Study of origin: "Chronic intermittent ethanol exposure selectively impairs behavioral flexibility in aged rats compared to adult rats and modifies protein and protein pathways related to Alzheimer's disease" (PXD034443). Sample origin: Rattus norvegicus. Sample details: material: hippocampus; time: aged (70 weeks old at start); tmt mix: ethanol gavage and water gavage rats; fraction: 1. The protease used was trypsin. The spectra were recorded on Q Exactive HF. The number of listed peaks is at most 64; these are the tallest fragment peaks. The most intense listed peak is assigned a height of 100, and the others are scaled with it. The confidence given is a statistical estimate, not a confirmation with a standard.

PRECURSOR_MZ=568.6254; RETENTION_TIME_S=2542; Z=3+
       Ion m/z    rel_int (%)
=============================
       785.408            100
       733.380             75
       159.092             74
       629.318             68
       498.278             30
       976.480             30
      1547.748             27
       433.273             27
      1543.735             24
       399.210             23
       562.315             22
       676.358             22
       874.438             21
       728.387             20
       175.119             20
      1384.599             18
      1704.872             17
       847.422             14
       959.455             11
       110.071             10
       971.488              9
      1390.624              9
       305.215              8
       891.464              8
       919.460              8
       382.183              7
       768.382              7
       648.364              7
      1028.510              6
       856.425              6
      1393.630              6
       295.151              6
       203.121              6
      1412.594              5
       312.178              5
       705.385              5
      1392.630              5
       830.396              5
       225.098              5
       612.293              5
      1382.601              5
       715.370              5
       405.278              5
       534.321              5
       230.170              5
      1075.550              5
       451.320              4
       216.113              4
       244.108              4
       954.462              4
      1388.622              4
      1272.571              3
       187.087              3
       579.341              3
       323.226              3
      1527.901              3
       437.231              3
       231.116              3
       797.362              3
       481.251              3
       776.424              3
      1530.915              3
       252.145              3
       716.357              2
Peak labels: imm(H) = 110.071, imm(W) = 159.092, y1 = 175.119, internal-VM-28 = 203.121, internal-GW-28 = 216.113, internal-SH = 225.098, internal-VM = 231.116, internal-GW = 244.108, y2-17 = 295.151, whole tag = 305.215, y2 = 312.178, y3-17 = 382.183, y3 = 399.210, a1 = 405.278, b1 = 433.273, y4-17 = 481.251, y4 = 498.278, a2 = 534.321, b2 = 562.315, y5-17 = 612.293, y5 = 629.318, a3 = 648.364, b3 = 676.358, a4 = 705.385, b4-18 = 715.370, b4-17 = 716.357, y6 = 728.387, b4 = 733.380, y7-17 = 768.382, y7 = 785.408, a5 = 891.464, b5 = 919.460, y8-17 = 954.462, b6-17 = 959.455, y8 = 971.488, b6 = 976.480, y9 = 1028.510, b7 = 1075.550
Best match: [+304.2071]-QENGWGVMVSHR
Confidence: 0.99
Chemical formula: C67[13C]7H115N21[15N]2O21S
Calculated mass: 1702.8534 Da
Mass error: +0.6 ppm
Matched intensity: 76%
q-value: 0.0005
Protein: Gamma-enolase (Eno2, P07323)
Protein positions: 361-372
Peptide ends: one end was not made by the enzyme